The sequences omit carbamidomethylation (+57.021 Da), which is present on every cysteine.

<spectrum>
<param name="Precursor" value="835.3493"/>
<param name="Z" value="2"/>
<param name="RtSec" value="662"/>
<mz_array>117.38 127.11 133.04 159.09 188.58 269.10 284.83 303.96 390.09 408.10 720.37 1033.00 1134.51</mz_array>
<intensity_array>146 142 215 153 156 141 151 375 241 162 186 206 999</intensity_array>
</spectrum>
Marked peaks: {"1134.51": "y_10", "408.10": "b_3", "390.09": "b_3-H2O", "133.04": "a_1"}
Proposed peptide: CSCKPGVMGDKCDR
Confidence: 60%
Next best: none

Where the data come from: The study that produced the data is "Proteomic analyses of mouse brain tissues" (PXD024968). Origin (species): Mus musculus. Proteolysis: trypsin. MS/MS on Q Exactive HF, fragmentation by HCD.